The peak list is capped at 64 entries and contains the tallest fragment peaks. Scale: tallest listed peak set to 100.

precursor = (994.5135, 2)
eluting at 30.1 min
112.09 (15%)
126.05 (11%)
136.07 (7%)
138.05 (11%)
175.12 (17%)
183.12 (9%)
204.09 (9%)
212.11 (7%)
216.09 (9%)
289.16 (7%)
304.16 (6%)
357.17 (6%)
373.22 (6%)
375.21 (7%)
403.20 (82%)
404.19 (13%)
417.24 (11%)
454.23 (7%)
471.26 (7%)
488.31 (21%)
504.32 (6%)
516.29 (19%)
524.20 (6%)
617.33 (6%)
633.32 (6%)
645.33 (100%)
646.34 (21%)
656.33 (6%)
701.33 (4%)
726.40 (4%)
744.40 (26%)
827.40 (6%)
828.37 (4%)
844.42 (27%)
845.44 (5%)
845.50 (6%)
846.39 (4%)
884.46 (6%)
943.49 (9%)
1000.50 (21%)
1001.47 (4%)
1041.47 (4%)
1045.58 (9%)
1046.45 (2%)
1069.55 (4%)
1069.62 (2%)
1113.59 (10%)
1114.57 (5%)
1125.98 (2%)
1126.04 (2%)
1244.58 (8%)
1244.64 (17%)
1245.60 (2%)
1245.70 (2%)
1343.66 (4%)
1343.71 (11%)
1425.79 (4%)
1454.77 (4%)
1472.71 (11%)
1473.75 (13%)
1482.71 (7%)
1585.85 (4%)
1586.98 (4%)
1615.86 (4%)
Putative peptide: [iTRAQ4plex]-GSNIEVMLGVPNTDLER (prob. 0.99)
Modified residues: an iTRAQ 4-plex tag on the N-terminus
Elemental formula: C81[13C]3H142N23[15N]O29S
Calculated mass: 1987.0166 Da
Mass error: -2.1 ppm
Backbone bonds with an ion: 12 of 16
Protein: glucan endo-1,3-beta-D-glucosidase (COLO4_21320, A0A1R3IU39)
Location: 54-70
Explained peaks:
ion	m/z
y1	175.12
b2	289.16
y2	304.16
a3	375.21
b3	403.20
b4	516.29
a5	617.33
y5	633.32
b5	645.33
b6-H2O	726.40
b6	744.40
y7-NH3	827.40
y7	844.42
y8	943.49
y9	1000.50
y10	1113.59
y11	1244.64
y12	1343.71
y14	1585.85

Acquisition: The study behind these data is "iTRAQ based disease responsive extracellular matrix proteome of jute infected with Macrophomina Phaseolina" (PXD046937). The sample is from Corchorus olitorius. Sample details: run type: fraction series; material: seedling extracellular matrix; extract: CaCl2-extracted cell wall proteins; itraq mix: uninfected control (114), Macrophomina phaseolina infected 24 h (115), 48 h (116), 96 h (117); fraction: SCX fraction 4. Digestion protease: trypsin. Spectrometer: TripleTOF 6600.